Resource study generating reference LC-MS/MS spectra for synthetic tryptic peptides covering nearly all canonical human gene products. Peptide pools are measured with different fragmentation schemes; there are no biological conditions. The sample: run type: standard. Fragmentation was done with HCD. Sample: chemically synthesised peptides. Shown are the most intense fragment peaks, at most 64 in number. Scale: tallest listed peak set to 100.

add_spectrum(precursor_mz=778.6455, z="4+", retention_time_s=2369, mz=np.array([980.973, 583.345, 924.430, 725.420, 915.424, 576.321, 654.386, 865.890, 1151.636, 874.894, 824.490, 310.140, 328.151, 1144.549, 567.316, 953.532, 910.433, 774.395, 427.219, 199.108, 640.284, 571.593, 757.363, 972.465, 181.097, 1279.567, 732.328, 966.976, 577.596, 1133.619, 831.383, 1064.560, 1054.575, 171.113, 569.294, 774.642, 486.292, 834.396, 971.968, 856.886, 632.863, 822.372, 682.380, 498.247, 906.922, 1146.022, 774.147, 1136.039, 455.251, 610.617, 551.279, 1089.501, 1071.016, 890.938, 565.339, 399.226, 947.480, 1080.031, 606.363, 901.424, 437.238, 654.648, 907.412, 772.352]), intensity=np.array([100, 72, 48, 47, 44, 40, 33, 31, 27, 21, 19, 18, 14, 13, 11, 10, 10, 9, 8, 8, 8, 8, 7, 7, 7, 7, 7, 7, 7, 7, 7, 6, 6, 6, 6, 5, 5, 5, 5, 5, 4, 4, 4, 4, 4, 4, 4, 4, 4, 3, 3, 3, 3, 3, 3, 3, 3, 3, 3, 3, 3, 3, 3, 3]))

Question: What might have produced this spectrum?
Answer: VC[Carbamidomethyl]DFHLNHQQPSPTSVLPTEVAAPPLEK (99%)

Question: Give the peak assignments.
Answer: 486.292 (y4); 583.345 (y5); 654.386 (y6); 725.420 (y7); 824.490 (y8); 953.532 (y9); 1054.575 (y10); 1151.636 (y11); 576.321 (y11²⁺); 632.863 (y12²⁺); 772.352 (b6); 1279.567 (b10); 640.284 (b10²⁺); 732.328 (b12²⁺); 831.383 (b14²⁺); 874.894 (b15²⁺); 924.430 (b16²⁺); 980.973 (b17²⁺); 1080.031 (b19²⁺); 1144.549 (b20²⁺); 565.339 (y5-H2O); 1133.619 (y11-H2O); 567.316 (y11-H2O²⁺); 822.372 (b14-H2O²⁺); 865.890 (b15-H2O²⁺); 915.424 (b16-H2O²⁺); 971.968 (b17-H2O²⁺); 972.465 (b17-NH3²⁺); 1071.016 (b19-H2O²⁺); 1136.039 (b20-NH3²⁺); 774.147 (precursor-H2O⁴⁺); 774.395 (precursor-NH3⁴⁺); 171.113 (internal VA); 181.097 (internal PT-H2O); 199.108 (internal PT); 310.140 (internal PTE-H2O); 328.151 (internal PTE); 427.219 (internal PTEV); 437.238 (internal PPLE); 569.294 (internal PSPTSV); 774.642 (precursor-NH3⁴⁺ iso1)

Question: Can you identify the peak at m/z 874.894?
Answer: m/z: 874.894 | Ion: b15²⁺ | Description: the first 15 residues (VCDFHLNHQQPSPTS), charge 2+

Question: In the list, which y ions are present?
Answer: y4, y5, y6, y7, y8, y9, y10, y11 and y12.